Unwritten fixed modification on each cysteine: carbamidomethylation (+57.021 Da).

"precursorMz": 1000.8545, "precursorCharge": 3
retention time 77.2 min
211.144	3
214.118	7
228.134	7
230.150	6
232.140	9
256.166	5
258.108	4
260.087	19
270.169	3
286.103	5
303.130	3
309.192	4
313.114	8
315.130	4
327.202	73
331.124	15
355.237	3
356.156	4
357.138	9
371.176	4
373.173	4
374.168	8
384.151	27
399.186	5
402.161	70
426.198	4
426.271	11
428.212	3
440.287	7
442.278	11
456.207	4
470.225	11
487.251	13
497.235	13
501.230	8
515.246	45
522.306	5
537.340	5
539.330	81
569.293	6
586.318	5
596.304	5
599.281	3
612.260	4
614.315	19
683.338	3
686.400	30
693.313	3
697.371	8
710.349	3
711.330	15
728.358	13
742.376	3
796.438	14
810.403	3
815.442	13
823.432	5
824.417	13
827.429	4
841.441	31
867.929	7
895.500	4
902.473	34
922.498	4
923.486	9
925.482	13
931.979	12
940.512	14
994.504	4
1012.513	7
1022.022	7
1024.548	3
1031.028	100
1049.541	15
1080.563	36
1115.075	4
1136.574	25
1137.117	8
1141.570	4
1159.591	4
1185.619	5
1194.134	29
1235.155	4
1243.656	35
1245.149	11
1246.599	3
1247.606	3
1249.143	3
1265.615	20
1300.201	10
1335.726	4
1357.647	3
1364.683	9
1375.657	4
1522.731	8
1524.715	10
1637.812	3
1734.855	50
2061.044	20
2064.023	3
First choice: SGDAAIVNLVPTKPLCVESFSEFPPLGR
Probability correct: 0.99
Modified residues: only the fixed ones
Formula: C135H214N34O41S
Monoisotopic mass: 2999.5426 Da
Intensity explained: 85%
Bonds covered: 22 of 27
Taxon: Psylliodes chrysocephalus
Annotated peaks: 1031.028 -> y18^2 | 539.330 -> y5 | 327.202 -> internal IVN | 402.161 -> b5 | 1734.855 -> y15 | 515.246 -> b6 | 1080.563 -> y19^2 | 1243.656 -> y22^2 | 902.473 -> y8 | 841.441 -> b9 | 686.400 -> y6 | 1194.134 -> y21^2 | 384.151 -> b5-H2O | 1136.574 -> y10 | 1265.615 -> y11 | 2061.044 -> y18 | 614.315 -> b7 | 260.087 -> b3 | 1049.541 -> y9 | 331.124 -> b4 | 711.330 -> b8-NH3 | 940.512 -> b10 | 497.235 -> b6-H2O | 815.442 -> y7 | 487.251 -> a6 | 728.358 -> b8 | 824.417 -> b9-NH3 | 931.979 -> y16^2 | 426.271 -> internal VNLV | 442.278 -> y4 | 1524.715 -> y13 | 1300.201 -> y23^2 | 1364.683 -> y12 | 232.140 -> y2 | 923.486 -> b10-NH3 | 697.371 -> internal PTKPLC | 313.114 -> b4-H2O | 374.168 -> a5 | 228.134 -> internal NL | 440.287 -> internal IVNL | 867.929 -> y15^2 | 214.118 -> internal VN | 1022.022 -> y18-H2O^2 | 230.150 -> internal TK | 537.340 -> internal PTKPL | 596.304 -> b7-H2O | 522.306 -> y5-NH3 | 823.432 -> b9-H2O | 256.166 -> internal AAI | 586.318 -> a7 | 1185.619 -> y21-NH3^2 | 1335.726 -> y24^2 | 922.498 -> b10-H2O | 371.176 -> internal PLC | 258.108 -> internal DAA | 315.130 -> internal GDAA | 1235.155 -> y22-NH3^2 | 710.349 -> b8-H2O | 1637.812 -> y14 | 1247.606 -> y11-H2O | 810.403 -> y14-H2O^2 | 211.144 -> internal PL | 303.130 -> a4 | 270.169 -> y5^2

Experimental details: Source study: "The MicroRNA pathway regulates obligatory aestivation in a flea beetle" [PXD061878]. This one is from Psylliodes chrysocephalus. Sample details: material: whole body, adult females (pool of 4). Digestion of the proteins employed trypsin. Mass spectrometer: Q Exactive. Fragmentation method: HCD.